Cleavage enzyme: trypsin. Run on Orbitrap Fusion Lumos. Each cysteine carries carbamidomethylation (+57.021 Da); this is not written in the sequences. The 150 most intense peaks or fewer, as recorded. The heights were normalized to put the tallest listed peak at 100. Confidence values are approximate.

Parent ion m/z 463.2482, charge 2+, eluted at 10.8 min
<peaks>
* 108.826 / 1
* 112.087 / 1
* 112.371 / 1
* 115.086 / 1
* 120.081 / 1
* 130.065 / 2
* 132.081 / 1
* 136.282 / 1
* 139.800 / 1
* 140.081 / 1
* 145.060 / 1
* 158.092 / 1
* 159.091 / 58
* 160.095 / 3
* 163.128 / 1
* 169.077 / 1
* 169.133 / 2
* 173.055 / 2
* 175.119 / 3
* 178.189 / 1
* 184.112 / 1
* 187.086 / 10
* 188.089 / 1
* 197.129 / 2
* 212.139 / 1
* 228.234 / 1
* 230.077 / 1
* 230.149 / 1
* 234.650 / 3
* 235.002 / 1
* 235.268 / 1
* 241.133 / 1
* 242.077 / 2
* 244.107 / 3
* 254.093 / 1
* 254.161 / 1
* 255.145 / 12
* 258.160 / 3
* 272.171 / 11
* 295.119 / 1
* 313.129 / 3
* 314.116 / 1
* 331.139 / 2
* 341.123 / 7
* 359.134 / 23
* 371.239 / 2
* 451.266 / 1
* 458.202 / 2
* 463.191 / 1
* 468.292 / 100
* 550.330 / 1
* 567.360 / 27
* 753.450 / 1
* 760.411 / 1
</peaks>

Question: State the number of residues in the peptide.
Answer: Length: 8 residues.

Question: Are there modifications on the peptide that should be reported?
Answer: No, none.

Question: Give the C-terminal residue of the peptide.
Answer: Arginine (R)

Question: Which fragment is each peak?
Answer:
112.087,imm R-NH3
145.060,a2
158.092,y1-NH3
159.091,imm W
160.095,imm W isotope
169.133,int(VP-CO)
173.055,b2
175.119,y1
197.129,int(VP)
234.650,y4(2+)
244.107,int(GW)
254.161,y2-H2O
255.145,y2-NH3
272.171,y2
331.139,a3
341.123,b3-H2O
359.134,b3
371.239,y3
451.266,y4-NH3
458.202,b4
468.292,y4
550.330,y5-NH3
567.360,y5

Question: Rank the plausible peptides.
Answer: DGWVPVPR [0.99]